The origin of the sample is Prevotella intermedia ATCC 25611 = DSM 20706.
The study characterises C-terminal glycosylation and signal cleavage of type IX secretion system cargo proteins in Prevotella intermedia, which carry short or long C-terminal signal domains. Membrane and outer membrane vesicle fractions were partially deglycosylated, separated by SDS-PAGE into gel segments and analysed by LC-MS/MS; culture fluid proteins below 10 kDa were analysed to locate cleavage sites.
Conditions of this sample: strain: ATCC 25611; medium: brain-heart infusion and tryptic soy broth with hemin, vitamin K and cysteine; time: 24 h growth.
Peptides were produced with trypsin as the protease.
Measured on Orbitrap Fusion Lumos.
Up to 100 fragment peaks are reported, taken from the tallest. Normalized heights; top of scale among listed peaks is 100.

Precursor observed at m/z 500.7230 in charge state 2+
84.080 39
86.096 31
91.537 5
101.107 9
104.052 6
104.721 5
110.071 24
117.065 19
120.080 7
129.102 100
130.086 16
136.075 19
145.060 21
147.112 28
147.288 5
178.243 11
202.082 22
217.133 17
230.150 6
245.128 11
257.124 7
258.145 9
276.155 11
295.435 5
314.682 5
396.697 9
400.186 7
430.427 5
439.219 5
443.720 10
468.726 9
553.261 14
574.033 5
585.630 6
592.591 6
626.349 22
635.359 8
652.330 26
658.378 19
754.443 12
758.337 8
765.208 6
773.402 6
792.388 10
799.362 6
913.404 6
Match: SGGM[Oxidation]VNYEK - very high
Modified residues: oxidation on M4
Molecular formula: C41H65N11O16S
Precursor mass error: -1.7 ppm
Intensity explained: 59%
Backbone bonds with an ion: 8 of 8
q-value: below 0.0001
Precursor neutral mass: 999.431 Da
Matched peaks:
84.080  imm. K-NH3
101.107  imm. K
104.052  imm. M
117.065  a2
129.102  y1-H2O
130.086  y1-NH3
136.075  imm. Y
145.060  b2
147.112  y1
202.082  b3
258.145  y2-H2O
276.155  y2
400.186  y6++
439.219  y3
468.726  parent-CH4SO++
553.261  y4
652.330  y5
792.388  y7-CH4SO
799.362  y6
913.404  y8